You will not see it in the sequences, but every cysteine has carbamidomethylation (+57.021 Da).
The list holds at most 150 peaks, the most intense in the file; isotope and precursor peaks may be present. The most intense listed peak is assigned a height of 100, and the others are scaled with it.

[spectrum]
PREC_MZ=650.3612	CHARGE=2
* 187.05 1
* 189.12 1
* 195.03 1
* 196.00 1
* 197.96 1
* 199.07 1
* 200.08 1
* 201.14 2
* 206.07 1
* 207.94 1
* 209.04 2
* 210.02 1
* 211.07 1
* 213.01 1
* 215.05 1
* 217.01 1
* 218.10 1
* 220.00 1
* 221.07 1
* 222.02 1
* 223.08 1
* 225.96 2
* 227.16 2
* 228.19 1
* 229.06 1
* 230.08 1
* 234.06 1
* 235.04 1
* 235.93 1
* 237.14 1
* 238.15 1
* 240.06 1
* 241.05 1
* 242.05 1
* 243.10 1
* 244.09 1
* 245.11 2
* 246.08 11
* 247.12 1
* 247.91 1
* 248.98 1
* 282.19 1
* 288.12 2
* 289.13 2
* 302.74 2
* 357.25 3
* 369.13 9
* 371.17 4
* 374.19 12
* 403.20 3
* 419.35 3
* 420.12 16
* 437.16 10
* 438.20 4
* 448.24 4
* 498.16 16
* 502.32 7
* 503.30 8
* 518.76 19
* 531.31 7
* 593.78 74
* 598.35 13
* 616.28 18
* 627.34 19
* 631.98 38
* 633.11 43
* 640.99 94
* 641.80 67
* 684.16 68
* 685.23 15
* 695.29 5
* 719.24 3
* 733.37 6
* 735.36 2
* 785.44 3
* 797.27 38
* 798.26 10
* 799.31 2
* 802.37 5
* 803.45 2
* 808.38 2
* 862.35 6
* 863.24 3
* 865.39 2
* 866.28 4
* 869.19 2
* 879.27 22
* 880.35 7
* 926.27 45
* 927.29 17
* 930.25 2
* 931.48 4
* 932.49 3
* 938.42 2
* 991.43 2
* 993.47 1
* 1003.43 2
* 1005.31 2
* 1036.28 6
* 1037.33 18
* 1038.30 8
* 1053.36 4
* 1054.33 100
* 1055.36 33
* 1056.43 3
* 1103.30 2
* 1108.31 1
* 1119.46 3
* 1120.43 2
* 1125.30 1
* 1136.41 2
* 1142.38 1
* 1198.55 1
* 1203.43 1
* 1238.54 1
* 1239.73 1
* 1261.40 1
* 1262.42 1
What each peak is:
369.13,y(3) +STR(+6)
498.16,y(4) +E
627.34,y(5) +E
684.16,y(6) +G
797.27,y(7) +L
926.27,y(8) +E
1054.33,y(9) +Q
593.78,y(10)^2 +K(+4)
246.08,b(2) +IK(+4)
374.19,b(3) +Q
503.30,b(4) +E
616.28,b(5) +L
802.37,b(7) +GE
931.48,b(8) +E
1119.46,b(10) +ST
1037.33,y(9)-17
518.76,y(9)-18^2
357.25,b(3)-17
598.35,b(5)-18
785.44,b(7)-17
640.99,prec-18^2
685.23,y(6) isotope
798.26,y(7) isotope
803.45,b(7) isotope
927.29,y(8) isotope
1038.30,y(9)-17 isotope
1055.36,y(9) isotope
1120.43,b(10) isotope
Sequence: IK(+4)QELGEESTR(+6)
Certainty: 99%
Runners-up: none
Theoretical neutral mass: 1298.7075 Da; Mass error: +0.2 ppm; Intensity explained: 66%; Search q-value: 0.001; Protein match: Protein PRRC2B (PRRC2B, Q5JSZ5); Location: 962-972; Order not fixed by the main ion series: S9-T10

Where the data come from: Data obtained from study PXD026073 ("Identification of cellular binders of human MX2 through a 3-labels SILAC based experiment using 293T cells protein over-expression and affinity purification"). organism=Homo sapiens. SILAC-labelled 293T cells transfected with tagged constructs; streptavidin affinity purification; pooled samples on SDS-PAGE, in-gel trypsin digestion; nanoLC C18 reversed phase, Orbitrap Velos Pro, data-dependent Top20 CID. Conditions of this sample: strain: 293T; material: cell lysate; extract: streptavidin affinity purification. Proteolysis was carried out with trypsin. Recorded on LTQ Orbitrap Velos. MS2 resolution: low (0.5 m/z tolerance).